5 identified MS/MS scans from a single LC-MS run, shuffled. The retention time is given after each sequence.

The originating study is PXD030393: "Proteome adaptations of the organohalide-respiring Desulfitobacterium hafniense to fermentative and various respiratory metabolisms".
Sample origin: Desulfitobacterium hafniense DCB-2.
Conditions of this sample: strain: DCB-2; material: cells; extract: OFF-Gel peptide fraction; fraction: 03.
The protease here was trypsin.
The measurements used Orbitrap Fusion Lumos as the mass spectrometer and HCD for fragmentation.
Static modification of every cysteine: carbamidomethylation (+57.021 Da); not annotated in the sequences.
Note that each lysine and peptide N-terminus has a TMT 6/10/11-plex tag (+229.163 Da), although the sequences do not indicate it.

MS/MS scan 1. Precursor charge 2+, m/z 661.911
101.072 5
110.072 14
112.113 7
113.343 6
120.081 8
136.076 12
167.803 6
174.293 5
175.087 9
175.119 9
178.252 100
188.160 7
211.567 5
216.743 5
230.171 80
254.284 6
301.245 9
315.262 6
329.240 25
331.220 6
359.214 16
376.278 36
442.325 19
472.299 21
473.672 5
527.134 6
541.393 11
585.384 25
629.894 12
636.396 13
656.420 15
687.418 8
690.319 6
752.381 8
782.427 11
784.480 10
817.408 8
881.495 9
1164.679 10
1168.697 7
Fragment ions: imm Y at 136.076, tag ion at 230.171, a1 at 301.245, b1 at 329.240, y1 at 376.278, b2 at 442.325, b3 at 541.393, y5 at 782.427, y6 at 881.495
First choice: VIVAYGDK
How sure: 0.90
Also possible: none in contention
Elution time: 81.5 minutes

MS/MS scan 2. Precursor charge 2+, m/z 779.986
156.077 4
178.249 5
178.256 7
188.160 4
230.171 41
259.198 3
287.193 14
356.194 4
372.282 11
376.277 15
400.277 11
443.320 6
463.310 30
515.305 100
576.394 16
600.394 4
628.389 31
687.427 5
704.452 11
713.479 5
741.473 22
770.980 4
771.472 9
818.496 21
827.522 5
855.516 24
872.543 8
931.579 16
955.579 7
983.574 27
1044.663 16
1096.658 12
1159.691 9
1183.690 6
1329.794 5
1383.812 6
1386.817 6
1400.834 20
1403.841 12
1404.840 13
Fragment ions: tag ion at 230.171, a1 at 259.198, b1 at 287.193, internal LNQ at 356.194, a2 at 372.282, y1 at 376.277, b2 at 400.277, y2 at 463.310, b3 at 515.305, y3 at 576.394, a4 at 600.394, b4 at 628.389, y4-NH3 at 687.427, y4 at 704.452, a5 at 713.479, b5 at 741.473, precursor-H2O++ at 770.980, precursor-NH3++ at 771.472, y5 at 818.496, a6 at 827.522, b6 at 855.516, y6 at 931.579, a7 at 955.579, b7 at 983.574, y7 at 1044.663, b8 at 1096.658, y8 at 1159.691, b9 at 1183.690
First choice: GLDILNQISK
How sure: 0.99
Also possible: none in contention
Elution time: 103.6 minutes

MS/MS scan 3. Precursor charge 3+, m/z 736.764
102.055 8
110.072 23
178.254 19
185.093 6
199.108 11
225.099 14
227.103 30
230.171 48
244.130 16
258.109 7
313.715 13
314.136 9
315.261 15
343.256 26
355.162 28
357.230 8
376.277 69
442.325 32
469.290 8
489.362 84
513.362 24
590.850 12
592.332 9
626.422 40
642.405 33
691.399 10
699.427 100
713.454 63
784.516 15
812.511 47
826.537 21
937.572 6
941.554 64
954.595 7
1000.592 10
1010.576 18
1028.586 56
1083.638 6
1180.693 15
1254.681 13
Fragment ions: imm E at 102.055, imm H at 110.072, internal SP at 185.093, internal PE-CO at 199.108, internal SH at 225.099, internal PE at 227.103, tag ion at 230.171, internal EQ at 258.109, y3++ at 313.715, internal ESP at 314.136, a1 at 315.261, b1 at 343.256, internal PEQ at 355.162, y4++ at 357.230, y1 at 376.277, b2 at 442.325, y6-NH3++ at 469.290, y2 at 489.362, b3 at 513.362, y8++ at 590.850, y3 at 626.422, b4 at 642.405, b5 at 699.427, y4 at 713.454, a6 at 784.516, b6 at 812.511, y5 at 826.537, y6-NH3 at 937.572, b7 at 941.554, y6 at 954.595, a8 at 1000.592, b8-H2O at 1010.576, b8 at 1028.586, y7 at 1083.638, y8 at 1180.693, b10 at 1254.681
First choice: LVAEGIESPEQLSHLK
How sure: 0.99
Also possible: none in contention
Elution time: 94.0 minutes

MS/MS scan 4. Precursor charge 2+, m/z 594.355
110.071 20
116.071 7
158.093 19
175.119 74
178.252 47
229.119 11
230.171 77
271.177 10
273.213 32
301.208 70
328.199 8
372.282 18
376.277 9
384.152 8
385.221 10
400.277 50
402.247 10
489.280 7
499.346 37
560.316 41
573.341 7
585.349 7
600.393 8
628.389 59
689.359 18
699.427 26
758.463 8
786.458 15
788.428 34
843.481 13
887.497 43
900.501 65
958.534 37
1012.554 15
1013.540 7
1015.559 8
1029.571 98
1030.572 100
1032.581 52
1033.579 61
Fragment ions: y1-NH3 at 158.093, y1 at 175.119, internal VE at 229.119, tag ion at 230.171, y2-NH3 at 271.177, a1 at 273.213, b1 at 301.208, y3-NH3 at 328.199, a2 at 372.282, y4-NH3 at 385.221, b2 at 400.277, y4 at 402.247, y5 at 489.280, b3 at 499.346, y6 at 560.316, precursor-H2O++ at 585.349, a4 at 600.393, b4 at 628.389, y7 at 689.359, b5 at 699.427, a6 at 758.463, b6 at 786.458, y8 at 788.428, b7 at 843.481, y9 at 887.497, b8 at 900.501
First choice: AVVEASGGIR
How sure: 0.99
Also possible: none in contention
Elution time: 63.9 minutes

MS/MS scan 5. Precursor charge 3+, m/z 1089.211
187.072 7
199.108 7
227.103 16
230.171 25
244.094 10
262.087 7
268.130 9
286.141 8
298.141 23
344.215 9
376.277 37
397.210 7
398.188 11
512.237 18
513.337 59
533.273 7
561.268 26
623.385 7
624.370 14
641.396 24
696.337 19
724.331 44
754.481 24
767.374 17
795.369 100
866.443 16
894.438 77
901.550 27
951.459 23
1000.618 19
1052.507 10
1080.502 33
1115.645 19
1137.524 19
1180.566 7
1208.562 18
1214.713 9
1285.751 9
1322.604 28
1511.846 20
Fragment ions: internal GE at 187.072, internal TP at 199.108, internal PE at 227.103, tag ion at 230.171, internal GEG at 244.094, internal NM[Oxidation] at 262.087, internal VGE-H2O at 268.130, internal VGE at 286.141, internal PEA at 298.141, b1 at 344.215, y1 at 376.277, internal PEAV at 397.210, internal PSTPE at 512.237, y2 at 513.337, a3 at 533.273, b3 at 561.268, y3-H2O at 623.385, y3-NH3 at 624.370, y3 at 641.396, a4 at 696.337, b4 at 724.331, y4 at 754.481, a5 at 767.374, b5 at 795.369, a6 at 866.443, b6 at 894.438, y5 at 901.550, b7 at 951.459, y6 at 1000.618, a8 at 1052.507, b8 at 1080.502, y7 at 1115.645, b9 at 1137.524, a10 at 1180.566, b10 at 1208.562, y8 at 1214.713, y9 at 1285.751, b11 at 1322.604, y11 at 1511.846
First choice: NGCYAVGEGANM[Oxidation]PSTPEAVDVFLQHK
How sure: 0.99
Also possible: none in contention
Elution time: 96.8 minutes